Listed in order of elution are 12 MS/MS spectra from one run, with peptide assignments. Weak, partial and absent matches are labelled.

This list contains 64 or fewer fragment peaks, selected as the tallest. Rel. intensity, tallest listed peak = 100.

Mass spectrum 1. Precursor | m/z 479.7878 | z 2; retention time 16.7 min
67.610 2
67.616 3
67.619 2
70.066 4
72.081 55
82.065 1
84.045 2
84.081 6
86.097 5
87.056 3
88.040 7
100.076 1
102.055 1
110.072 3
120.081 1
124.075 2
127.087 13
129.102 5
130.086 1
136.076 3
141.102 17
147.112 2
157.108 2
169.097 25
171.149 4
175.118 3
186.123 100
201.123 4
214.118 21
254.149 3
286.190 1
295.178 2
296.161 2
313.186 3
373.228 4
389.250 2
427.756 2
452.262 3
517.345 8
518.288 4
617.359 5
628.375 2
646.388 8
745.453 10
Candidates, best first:
1. NVVETLRK (confidence 60%)
2. something else (confidence 40%)
Matched peaks: 147.112 [y1], 517.345 [y4], 646.388 [y5], 745.453 [y6], 373.228 [y6^2], 214.118 [b2], 313.186 [b3], 129.102 [y1-H2O], 130.086 [y1-NH3], 286.190 [y2-NH3], 628.375 [y5-H2O], 295.178 [b3-H2O], 296.161 [b3-NH3], 87.056 [a1], 186.123 [a2], 72.081 [V immonium], 84.045 [E-H2O immonium], 84.081 [K-NH3 immonium], 86.097 [L/I immonium], 102.055 [E immonium]

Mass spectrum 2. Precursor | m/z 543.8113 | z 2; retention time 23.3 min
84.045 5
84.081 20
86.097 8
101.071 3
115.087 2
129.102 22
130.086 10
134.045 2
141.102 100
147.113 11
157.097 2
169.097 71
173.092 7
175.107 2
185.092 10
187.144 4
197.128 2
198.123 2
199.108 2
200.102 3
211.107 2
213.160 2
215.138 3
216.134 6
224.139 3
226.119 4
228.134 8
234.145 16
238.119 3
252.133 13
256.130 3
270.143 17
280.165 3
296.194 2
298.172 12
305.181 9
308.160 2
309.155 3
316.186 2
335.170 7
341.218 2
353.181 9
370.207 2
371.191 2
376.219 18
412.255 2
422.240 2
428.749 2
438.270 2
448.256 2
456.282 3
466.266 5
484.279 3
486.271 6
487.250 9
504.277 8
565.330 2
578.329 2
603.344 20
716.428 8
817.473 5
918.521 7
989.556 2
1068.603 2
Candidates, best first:
1. PATTLVQAASK (confidence 90%)
Formula: C47H83N13O16 | Monoisotopic mass: 1085.6081 Da | Mass error: -0.0 ppm | Bonds covered: 10 of 10
Matched peaks: 147.113 [y1], 234.145 [y2], 305.181 [y3], 376.219 [y4], 504.277 [y5], 603.344 [y6], 716.428 [y7], 817.473 [y8], 918.521 [y9], 989.556 [y10], 169.097 [b2], 270.143 [b3], 371.191 [b4], 484.279 [b5], 129.102 [y1-H2O], 130.086 [y1-NH3], 216.134 [y2-H2O], 486.271 [y5-H2O], 487.250 [y5-NH3], 252.133 [b3-H2O], 353.181 [b4-H2O], 466.266 [b5-H2O], 565.330 [b6-H2O], 141.102 [a2], 456.282 [a5], 173.092 [int AT], 187.144 [int TL-CO], 197.128 [int TL-H2O], 200.102 [int QA], 213.160 [int LV], 215.138 [int TL], 228.134 [int VQ], 316.186 [int TTL], 341.218 [int LVQ], 370.207 [int VQAA], 412.255 [int LVQA], 84.045 [Q-NH3 immonium], 84.081 [K-NH3 immonium], 86.097 [L/I immonium], 101.071 [Q immonium]

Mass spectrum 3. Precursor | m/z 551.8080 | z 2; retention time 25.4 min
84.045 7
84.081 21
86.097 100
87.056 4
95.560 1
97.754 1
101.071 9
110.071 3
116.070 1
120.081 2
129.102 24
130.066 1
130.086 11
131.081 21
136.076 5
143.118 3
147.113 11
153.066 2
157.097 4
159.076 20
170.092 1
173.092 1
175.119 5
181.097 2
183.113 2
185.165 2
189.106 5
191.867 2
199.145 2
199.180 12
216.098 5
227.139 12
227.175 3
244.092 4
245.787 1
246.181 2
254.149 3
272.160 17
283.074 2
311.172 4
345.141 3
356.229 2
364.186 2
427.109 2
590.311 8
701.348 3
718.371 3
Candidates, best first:
1. SALLQSEQVK (confidence 90%)
Formula: C47H83N13O17 | Monoisotopic mass: 1101.6030 Da | Mass error: -1.4 ppm | Bonds covered: 6 of 9
Matched peaks: 147.113 [y1], 246.181 [y2], 590.311 [y5], 718.371 [y6], 159.076 [b2], 272.160 [b3], 129.102 [y1-H2O], 130.086 [y1-NH3], 356.229 [y3-H2O], 701.348 [y6-NH3], 254.149 [b3-H2O], 131.081 [a2], 199.180 [int LL-CO], 216.098 [int QS], 227.175 [int LL], 345.141 [int QSE], 84.045 [E-H2O immonium], 84.081 [K-NH3 immonium], 86.097 [L/I immonium], 101.071 [Q immonium]

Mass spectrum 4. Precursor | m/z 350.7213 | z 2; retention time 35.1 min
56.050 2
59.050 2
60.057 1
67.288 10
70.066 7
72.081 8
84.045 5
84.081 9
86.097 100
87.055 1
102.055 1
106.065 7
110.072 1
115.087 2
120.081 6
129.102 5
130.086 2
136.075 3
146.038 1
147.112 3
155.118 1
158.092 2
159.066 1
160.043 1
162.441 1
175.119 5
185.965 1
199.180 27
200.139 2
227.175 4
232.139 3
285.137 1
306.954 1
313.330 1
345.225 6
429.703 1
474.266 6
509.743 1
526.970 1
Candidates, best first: unidentified

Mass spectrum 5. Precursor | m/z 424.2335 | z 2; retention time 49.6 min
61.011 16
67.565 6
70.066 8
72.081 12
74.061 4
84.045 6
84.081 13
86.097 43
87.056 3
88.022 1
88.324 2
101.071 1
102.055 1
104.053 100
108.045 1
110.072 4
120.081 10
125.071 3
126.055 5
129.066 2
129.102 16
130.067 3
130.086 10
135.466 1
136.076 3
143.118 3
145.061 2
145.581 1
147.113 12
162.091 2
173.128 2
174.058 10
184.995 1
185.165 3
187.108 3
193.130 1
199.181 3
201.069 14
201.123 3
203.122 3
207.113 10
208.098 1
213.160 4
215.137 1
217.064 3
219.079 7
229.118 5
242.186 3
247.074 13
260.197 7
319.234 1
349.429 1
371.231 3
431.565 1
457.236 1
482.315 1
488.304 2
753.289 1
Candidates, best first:
1. MDLVEIK (confidence 40%)
2. something else (confidence 60%)
Matched peaks: 147.113 [y1], 260.197 [y2], 488.304 [y4], 247.074 [b2], 129.102 [y1-H2O], 130.086 [y1-NH3], 242.186 [y2-H2O], 371.231 [y3-H2O], 219.079 [a2], 185.165 [int LV-CO], 201.123 [int DL-CO], 213.160 [int LV], 229.118 [int DL], 72.081 [V immonium], 84.045 [E-H2O immonium], 84.081 [K-NH3 immonium], 86.097 [L/I immonium], 102.055 [E immonium], 104.053 [M immonium]

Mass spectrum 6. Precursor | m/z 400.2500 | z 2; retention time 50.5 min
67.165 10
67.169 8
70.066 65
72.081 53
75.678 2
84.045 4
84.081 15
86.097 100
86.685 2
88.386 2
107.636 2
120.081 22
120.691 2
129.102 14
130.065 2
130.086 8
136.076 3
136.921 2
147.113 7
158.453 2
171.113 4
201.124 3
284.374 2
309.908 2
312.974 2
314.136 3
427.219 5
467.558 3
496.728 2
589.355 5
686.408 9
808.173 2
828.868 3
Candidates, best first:
1. LPTDLLK (confidence 75%)
2. something else (confidence 25%)
Matched peaks: 147.113 [y1], 589.355 [y5], 686.408 [y6], 427.219 [b4], 129.102 [y1-H2O], 130.086 [y1-NH3], 314.136 [int PTD], 70.066 [P immonium], 84.081 [K-NH3 immonium], 86.097 [L/I immonium]

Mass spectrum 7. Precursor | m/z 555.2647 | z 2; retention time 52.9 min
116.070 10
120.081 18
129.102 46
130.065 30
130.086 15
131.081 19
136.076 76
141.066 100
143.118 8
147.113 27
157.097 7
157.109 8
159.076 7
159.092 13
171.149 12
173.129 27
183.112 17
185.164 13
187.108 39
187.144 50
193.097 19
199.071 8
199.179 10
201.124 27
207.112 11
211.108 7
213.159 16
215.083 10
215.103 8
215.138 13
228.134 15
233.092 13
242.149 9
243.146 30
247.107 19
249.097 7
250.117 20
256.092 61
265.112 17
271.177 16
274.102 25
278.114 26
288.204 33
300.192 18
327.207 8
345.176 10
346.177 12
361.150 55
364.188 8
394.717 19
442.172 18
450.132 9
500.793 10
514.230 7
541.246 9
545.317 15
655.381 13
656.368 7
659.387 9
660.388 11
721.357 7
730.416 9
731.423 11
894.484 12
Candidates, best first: no peptide assigned

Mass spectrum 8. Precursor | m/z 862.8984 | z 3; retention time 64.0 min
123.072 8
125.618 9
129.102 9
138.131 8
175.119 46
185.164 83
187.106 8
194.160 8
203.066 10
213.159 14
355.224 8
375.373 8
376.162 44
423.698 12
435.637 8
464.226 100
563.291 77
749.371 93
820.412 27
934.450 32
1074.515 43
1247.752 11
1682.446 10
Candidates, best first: unidentified

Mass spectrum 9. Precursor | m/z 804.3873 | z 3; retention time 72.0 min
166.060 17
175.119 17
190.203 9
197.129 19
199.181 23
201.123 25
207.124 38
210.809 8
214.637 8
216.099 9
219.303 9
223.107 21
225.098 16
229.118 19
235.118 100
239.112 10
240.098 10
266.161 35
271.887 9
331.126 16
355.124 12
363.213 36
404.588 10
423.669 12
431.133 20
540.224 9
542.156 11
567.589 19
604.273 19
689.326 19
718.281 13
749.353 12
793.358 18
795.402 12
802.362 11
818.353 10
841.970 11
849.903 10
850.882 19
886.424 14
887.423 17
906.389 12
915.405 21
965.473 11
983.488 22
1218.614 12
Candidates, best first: unknown

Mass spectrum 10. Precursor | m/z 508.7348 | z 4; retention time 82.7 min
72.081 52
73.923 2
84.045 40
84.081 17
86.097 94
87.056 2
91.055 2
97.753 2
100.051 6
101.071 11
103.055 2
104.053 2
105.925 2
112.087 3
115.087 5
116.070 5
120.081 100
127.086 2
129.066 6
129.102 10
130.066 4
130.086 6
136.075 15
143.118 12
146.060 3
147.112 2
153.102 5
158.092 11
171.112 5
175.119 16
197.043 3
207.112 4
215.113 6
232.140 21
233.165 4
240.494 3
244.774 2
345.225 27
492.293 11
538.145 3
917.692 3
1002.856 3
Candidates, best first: no peptide assigned

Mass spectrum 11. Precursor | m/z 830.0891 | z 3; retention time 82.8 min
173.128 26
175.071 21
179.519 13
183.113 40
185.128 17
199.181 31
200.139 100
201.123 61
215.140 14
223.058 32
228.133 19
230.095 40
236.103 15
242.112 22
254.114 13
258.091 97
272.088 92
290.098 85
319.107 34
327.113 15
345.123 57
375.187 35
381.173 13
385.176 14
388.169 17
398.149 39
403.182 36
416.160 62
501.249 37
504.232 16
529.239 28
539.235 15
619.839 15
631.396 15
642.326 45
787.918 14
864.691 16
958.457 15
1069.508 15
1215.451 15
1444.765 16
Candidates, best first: no peptide assigned

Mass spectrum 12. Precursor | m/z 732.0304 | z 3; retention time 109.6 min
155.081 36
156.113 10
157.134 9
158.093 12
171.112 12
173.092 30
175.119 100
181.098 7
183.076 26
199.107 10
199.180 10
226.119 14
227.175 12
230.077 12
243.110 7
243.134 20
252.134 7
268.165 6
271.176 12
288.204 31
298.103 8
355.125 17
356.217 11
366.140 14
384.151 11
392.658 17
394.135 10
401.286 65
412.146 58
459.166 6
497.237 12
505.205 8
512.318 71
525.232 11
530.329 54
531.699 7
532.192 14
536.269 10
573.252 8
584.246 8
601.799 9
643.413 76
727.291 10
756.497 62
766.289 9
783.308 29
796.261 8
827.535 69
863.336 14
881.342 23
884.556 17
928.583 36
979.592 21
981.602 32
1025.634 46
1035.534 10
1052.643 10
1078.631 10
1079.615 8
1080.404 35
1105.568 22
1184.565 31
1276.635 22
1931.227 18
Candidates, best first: no confident match

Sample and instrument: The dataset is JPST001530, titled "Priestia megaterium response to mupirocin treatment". The sample originates from Priestia megaterium NBRC 15308 = ATCC 14581. The study examines the expression of two isoleucyl-tRNA synthetase genes (ileS1, constitutive; ileS2, stress-induced and conferring mupirocin resistance) in Priestia megaterium. Cells were grown under control conditions and with mupirocin, and their proteomes were analysed. Sample conditions: strain: NBRC 15308 (ATCC 14581). Digestion: trypsin. MS/MS acquired on Q Exactive.